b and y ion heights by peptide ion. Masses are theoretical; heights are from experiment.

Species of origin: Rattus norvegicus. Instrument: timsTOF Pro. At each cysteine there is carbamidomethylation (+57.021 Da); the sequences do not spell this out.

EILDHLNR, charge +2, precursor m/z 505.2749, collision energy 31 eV
654.332   100 y5
539.305   94 y4
289.162   60 y2
402.246   51 y3
880.500   44 y7
608.304   36 b5
767.416   35 y6
243.134   29 b2

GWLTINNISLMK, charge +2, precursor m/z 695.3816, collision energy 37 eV
819.439   100 y7
244.108   89 b2
1033.571   87 y9
278.153   67 y2
391.237   65 y3
705.396   63 y6
591.353   62 y5
478.269   60 y4
932.523   56 y8
458.240   41 b4
357.192   38 b3
1146.655   35 y10
999.526   25 b9
571.324   9 b5

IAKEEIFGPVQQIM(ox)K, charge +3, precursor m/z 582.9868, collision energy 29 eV
430.239   100 y7++
458.750   97 y8++
542.805   83 b10++
916.492   73 y8
532.284   71 y9++
888.483   65 b8
535.291   62 y4
663.349   55 y5
684.393   48 b6
831.461   44 b7
1063.560   42 y9
859.471   36 y7
762.418   29 y6
571.309   8 b5

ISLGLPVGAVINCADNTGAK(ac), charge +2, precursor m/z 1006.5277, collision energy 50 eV
371.229   100 b4
484.313   89 b5
418.230   52 y4
737.456   50 b8
992.410   49 y9
808.493   47 b9
317.182   42 y3
718.337   42 y7
878.367   42 y8
260.160   39 y2
907.561   38 b10
1528.742   33 y15
1134.688   32 b12
680.434   31 b7
532.273   30 y5
647.299   29 y6
1594.826   29 b16
1332.621   24 y13
581.366   22 b6
1020.645   16 b11
1204.563   11 y11
1105.494   6 y10

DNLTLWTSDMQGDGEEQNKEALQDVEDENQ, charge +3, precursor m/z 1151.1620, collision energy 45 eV
848.327   100 y7
390.162   99 y3
1409.627   97 b25++
1160.507   93 y10
557.293   88 b5
1448.097   85 y25++
634.231   83 y5
505.189   67 y4
743.372   64 b6
844.420   55 b7
1089.469   53 y9
1146.490   52 b20++
976.385   36 y8
1046.479   36 b9

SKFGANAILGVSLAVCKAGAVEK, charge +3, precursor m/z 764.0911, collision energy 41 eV
480.269   100 b10++
1038.070   89 y21++
573.321   88 y11++
964.535   88 y20++
1232.667   83 y12
420.224   81 b4
616.837   79 y12++
862.445   74 y8
843.485   71 y17++
573.319   64 b12++
574.320   64 y6
676.341   58 b7
902.509   58 b9
900.506   54 y18++
702.414   49 y7
503.282   43 y5
1032.551   43 y10
1058.599   42 b11
1388.757   34 y14
789.425   31 b8
665.380   31 b14++
605.304   26 b6
959.531   24 b10
961.514   20 y9
1145.631   9 b12
1145.635   8 y11

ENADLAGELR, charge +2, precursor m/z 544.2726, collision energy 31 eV
545.304   100 y5
658.388   54 y6
773.415   48 y7
474.267   44 y4
844.452   40 y8
430.157   18 b4
244.093   18 b2
315.130   12 b3
417.246   9 y3
288.203   8 y2
913.426   7 b9
543.241   6 b5
614.278   2 b6
958.495   1 y9

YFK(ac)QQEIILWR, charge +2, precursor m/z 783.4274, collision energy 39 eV
481.245   100 b3
700.450   88 y5
957.552   87 y7
311.139   78 b2
587.366   76 y4
829.493   73 y6
474.282   72 y3
361.198   65 y2
1205.656   54 b9
1085.610   49 y8
1092.572   48 b8
1255.716   46 y9
609.303   44 b4
866.404   39 b6
737.362   25 b5
979.488   19 b7